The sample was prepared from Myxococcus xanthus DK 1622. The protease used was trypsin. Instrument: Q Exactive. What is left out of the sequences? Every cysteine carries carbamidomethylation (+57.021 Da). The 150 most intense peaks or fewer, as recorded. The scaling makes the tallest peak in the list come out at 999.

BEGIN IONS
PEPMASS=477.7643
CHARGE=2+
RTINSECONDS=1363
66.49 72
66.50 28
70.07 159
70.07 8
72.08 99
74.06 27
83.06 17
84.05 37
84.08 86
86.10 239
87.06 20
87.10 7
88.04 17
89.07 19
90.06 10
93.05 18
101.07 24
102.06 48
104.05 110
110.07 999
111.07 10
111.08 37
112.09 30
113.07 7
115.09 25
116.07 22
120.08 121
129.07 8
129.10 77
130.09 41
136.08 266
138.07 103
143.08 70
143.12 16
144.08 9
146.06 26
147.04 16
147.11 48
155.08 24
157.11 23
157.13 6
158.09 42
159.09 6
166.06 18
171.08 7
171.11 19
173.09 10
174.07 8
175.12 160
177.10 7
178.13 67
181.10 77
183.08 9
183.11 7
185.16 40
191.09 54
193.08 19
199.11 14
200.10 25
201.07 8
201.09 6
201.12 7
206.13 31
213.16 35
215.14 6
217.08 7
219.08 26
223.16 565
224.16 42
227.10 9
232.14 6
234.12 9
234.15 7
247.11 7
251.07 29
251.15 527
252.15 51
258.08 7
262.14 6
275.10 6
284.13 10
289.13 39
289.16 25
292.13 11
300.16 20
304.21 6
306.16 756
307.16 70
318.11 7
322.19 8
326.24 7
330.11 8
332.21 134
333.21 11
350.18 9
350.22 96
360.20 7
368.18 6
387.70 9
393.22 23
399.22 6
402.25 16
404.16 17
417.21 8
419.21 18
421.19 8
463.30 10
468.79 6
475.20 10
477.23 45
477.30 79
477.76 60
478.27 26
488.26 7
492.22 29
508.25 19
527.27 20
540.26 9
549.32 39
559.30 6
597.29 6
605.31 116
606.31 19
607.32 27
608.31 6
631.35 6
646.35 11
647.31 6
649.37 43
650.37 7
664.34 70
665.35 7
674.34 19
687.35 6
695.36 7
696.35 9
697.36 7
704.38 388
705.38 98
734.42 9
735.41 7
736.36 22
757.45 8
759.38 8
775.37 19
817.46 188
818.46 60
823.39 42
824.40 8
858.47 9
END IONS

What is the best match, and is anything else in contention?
{"HLVLADMR": "near certain"}

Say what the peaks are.
110.07	immonium H
306.16	y2
223.16	a2
251.15	b2
704.38	y6
86.10	immonium L/I
817.46	y7
175.12	y1
332.21	b3-H2O
605.31	y5
104.05	immonium M
72.08	immonium V
705.38	y6 isotope
350.22	b3
307.16	y2 isotope
818.46	y7 isotope
252.15	b2 isotope
649.37	b6
158.09	y1-NH3
224.16	a2 isotope
185.16	int. LV-CO
289.13	y2-NH3
111.08	immonium H isotope
213.16	int. LV
112.09	immonium R-NH3
492.22	y4
157.11	y1-H2O
300.16	int. LAD
606.31	y5 isotope
88.04	immonium D
404.16	y3-NH3
333.21	b3-H2O isotope
475.20	y4-NH3
463.30	b4
421.19	y3
87.10	immonium L/I isotope
326.24	int. LVL
318.11	int. ADM
650.37	b6 isotope
399.22	int. VLAD
687.35	y6-NH3

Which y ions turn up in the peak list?
y1, y2, y3, y4, y5, y6 and y7.

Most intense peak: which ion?
m/z 110.07 is assigned as immonium H, that is, the immonium ion of histidine.